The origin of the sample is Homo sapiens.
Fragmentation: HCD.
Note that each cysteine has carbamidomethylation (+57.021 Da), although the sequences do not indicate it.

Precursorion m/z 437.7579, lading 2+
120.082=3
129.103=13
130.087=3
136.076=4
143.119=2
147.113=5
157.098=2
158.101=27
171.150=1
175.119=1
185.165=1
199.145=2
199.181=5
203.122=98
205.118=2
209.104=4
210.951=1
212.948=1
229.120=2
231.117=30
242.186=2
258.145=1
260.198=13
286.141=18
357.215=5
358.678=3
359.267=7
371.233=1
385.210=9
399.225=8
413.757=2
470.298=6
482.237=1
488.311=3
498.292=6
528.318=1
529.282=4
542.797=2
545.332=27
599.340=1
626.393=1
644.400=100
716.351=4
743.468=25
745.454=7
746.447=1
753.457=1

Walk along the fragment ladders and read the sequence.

Neutral precursor mass: 873.501 Da, from m/z 437.7579 at charge 2+.

y fragments, read from the C-terminus, starting with one water and one proton (19.018):
y1 147.113: +128.095 = K
y2 260.198: +113.085 = L/I
y3 359.267: +99.069 = V
y4 488.311: +129.044 = E
y5 545.332: +57.021 = G
y6 644.400: +99.068 = V
y7 743.468: +99.068 = V
Beyond the last y ion, up to the whole peptide (MH+): 131.04 = M

Assigned peptide MVVGEVLK, theoretical mass 873.499 Da. Telling L from I takes more than these masses.

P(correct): 99%
What each peak is: 129.103 [y1-H2O]; 130.087 [y1-NH3]; 147.113 [y1]; 157.098 [int VG]; 171.150 [int VV-CO]; 199.145 [int VV]; 203.122 [a2]; 229.120 [int EV]; 231.117 [b2]; 242.186 [y2-H2O]; 260.198 [y2]; 286.141 [int VGE]; 359.267 [y3]; 385.210 [int VVGE]; 399.225 [int GEVL]; 470.298 [y4-H2O]; 488.311 [y4]; 545.332 [y5]; 626.393 [y6-H2O]; 644.400 [y6]; 743.468 [y7]